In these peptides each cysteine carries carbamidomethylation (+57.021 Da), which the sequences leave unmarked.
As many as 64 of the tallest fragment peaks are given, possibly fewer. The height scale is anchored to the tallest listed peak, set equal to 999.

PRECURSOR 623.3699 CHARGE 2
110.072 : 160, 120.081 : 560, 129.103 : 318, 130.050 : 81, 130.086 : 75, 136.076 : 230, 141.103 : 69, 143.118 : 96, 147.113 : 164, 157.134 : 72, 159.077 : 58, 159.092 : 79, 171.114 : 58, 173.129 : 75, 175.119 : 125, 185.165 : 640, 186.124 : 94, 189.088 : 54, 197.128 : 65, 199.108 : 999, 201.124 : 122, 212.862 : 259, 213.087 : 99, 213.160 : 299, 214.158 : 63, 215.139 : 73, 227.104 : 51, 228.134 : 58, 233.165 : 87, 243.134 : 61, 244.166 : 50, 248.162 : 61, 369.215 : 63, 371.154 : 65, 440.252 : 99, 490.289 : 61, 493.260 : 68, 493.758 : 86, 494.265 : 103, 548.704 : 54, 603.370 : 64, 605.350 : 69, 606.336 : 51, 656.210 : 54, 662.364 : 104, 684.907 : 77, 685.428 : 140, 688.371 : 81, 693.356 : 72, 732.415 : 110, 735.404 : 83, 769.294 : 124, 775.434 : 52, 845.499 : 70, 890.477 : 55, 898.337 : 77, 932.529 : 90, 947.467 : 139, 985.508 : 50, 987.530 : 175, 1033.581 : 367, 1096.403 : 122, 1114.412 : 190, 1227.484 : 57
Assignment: LVTSIELLETK
ID confidence: high
Elemental formula: C56H100N12O19 | Share of listed intensity explained: 28% | From protein: long-chain-fatty-acid--CoA ligase (acsl4a, Q6PFP1) | Residues: 197-207 | Taxon: Danio rerio | Order not fixed by the main ion series: L1-V2, L8-E9
Assignments:
* 129.10 = y1-H2O
* 130.09 = y1-NH3
* 147.11 = y1
* 185.17 = a2
* 213.16 = b2
* 248.16 = y2
* 490.29 = y4
* 603.37 = y5
* 732.42 = y6
* 845.50 = y7
* 932.53 = y8
* 1033.58 = y9

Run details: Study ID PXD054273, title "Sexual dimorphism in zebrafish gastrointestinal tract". The biological source of the sample is Danio rerio. Sample details: material: gastrointestinal tract. Protein cleavage by trypsin. Spectra were recorded on Q Exactive HF using HCD fragmentation.